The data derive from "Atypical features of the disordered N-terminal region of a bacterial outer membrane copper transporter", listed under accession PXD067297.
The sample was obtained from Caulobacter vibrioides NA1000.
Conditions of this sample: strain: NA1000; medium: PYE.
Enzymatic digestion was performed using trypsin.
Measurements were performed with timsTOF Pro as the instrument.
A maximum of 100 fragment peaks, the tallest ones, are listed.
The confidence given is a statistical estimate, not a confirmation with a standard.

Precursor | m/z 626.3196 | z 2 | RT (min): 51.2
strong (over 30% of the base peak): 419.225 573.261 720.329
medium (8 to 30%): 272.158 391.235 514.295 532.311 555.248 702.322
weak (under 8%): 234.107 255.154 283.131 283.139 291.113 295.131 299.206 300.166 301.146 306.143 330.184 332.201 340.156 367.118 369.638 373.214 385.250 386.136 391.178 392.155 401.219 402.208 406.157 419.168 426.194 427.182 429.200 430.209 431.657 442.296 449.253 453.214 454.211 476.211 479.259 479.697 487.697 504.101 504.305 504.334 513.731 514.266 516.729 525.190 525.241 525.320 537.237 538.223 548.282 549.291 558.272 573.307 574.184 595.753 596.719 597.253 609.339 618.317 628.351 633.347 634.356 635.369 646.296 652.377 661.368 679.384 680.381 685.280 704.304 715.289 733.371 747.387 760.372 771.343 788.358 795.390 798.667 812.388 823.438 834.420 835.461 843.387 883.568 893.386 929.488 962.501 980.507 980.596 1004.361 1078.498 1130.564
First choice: SIAFIFPGQGSQ - near certain
Error: -3.9 ppm
Protein: Malonyl CoA-acyl carrier protein transacylase (CCNA_01746, A0A0H3C853)
Organism: Caulobacter vibrioides
Labelled peaks:
y6	573.261
y7	720.329
b4	419.225
b3	272.158
y6-18	555.248
b5	532.311
b5-18	514.295
y7-18	702.322
a4	391.235
int. PGQ	283.139
b6-18	661.368
int. FPGQ	430.209
y5	476.211
b4-18	401.219
y2	234.107
b6	679.384